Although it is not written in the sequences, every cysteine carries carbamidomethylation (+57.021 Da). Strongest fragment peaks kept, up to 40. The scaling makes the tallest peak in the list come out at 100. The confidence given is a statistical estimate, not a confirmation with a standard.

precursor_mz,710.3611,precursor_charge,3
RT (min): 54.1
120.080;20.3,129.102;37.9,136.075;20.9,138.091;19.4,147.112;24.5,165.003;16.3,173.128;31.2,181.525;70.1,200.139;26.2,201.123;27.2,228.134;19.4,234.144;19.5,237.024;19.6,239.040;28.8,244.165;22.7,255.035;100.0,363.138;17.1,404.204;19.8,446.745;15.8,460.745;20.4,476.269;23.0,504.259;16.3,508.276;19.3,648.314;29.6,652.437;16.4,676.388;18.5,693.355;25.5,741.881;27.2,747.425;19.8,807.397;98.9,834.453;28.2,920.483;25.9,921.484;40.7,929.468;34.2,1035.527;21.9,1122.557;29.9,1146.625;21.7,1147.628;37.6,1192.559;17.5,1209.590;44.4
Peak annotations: y1 = 147.112; y2 = 234.144; y4 = 476.269; y6 = 676.388; y7 = 747.425; y8 = 834.453; y9 = 921.484; y10 = 1035.527; y11 = 1122.557; y12 = 1209.590; b5 = 508.276; b7 = 693.355; b8 = 807.397; b9 = 920.483; y1-H2O = 129.102; y12-NH3 = 1192.559
Interpretation: PPAEIGQNISSNSSASILESK
Probability: 99%
Runners-up: none
PTMs: none | Elemental formula: C89H149N25O35 | Calculated monoisotopic mass: 2128.0648 Da | Observed mass: 2128.061 Da | Residues whose order the peaks leave open: P1-I5, G6-Q7, S16-I17, L18-E19

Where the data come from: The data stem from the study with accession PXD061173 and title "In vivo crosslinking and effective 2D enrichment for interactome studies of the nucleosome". The analysed material came from Homo sapiens. Sample details: strain: K562; material: whole cells; treatment: in vivo crosslinking with DSBSO; dose: 2 mM DSBSO; extract: DBCO bead affinity enrichment of crosslinked peptides, size exclusion fractionation; fraction: SEC fraction 10. The digest was prepared with trypsin. Acquired on Orbitrap Eclipse with HCD.